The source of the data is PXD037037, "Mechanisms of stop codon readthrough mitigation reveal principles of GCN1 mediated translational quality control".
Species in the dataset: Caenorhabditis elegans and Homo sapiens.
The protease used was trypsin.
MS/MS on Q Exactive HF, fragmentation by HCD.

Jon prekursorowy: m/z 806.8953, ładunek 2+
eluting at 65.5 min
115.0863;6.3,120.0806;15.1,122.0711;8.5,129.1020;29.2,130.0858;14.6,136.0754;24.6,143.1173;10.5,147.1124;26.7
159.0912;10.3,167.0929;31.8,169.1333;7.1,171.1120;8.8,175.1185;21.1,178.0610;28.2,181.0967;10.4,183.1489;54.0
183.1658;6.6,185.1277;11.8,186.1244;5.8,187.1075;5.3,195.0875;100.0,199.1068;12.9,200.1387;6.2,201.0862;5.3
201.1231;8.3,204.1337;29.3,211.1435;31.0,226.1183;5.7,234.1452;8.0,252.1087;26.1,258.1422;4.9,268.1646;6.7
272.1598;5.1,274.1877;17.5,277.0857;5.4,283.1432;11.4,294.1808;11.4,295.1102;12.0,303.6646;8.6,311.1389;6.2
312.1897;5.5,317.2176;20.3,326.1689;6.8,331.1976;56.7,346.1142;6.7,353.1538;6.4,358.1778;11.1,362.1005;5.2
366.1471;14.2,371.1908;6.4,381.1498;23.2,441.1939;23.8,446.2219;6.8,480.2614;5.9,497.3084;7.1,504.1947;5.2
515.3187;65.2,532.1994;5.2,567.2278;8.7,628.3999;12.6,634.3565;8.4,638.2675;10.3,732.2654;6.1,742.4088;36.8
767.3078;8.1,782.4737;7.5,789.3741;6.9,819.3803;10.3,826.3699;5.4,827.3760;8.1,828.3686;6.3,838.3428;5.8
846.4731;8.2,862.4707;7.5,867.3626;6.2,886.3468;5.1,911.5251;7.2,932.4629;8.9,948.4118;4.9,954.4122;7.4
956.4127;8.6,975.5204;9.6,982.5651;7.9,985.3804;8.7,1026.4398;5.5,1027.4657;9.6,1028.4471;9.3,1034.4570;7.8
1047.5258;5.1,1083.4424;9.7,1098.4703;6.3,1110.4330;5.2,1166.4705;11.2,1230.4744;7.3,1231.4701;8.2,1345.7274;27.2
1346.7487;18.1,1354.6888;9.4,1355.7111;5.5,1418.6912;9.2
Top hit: GHGEWAEAM(+15.99)LPTLGK
Certainty: firm, 99%
Modifications: oxidation on M9
Elemental formula: C71H109N19O22S
Calculated mass: 1611.7715 Da
Bond coverage: 12 of 14
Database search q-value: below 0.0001
Organism: Homo sapiens
Observed mass: 1611.776 Da
Residues whose order the peaks leave open: G1-H2, P11-T12
Matched peaks: y(1)+ = 147.11, y(2)+ = 204.13, y(3)+ = 317.22, y(5)+ = 515.32, y(6)+ = 628.40, y(8)+ = 846.47, y(9)+ = 975.52, y(13)+ = 1418.69, b(2)+ = 195.09, b(3)+ = 252.11, b(4)+ = 381.15, b(5)+ = 567.23, b(6)+ = 638.27, b(7)+ = 767.31, b(8)+ = 838.34, b(9)+ = 985.38, b(10)+ = 1098.47, y(1)-H2O+ = 129.10, y(1)-NH3+ = 130.09, y(2)-H2O+ = 186.12, y(2)-NH3+ = 187.11, y(5)-H2O+ = 497.31, y(8)-CH4SO+ = 782.47, y(13)-CH4SO+ = 1354.69, a(2)+ = 167.09, a(4)+ = 353.15, int. TLG = 272.16, int. LPT-H2O = 294.18, int. LPT = 312.19, int. M(+15.99)LP = 358.18, Imm-W = 159.09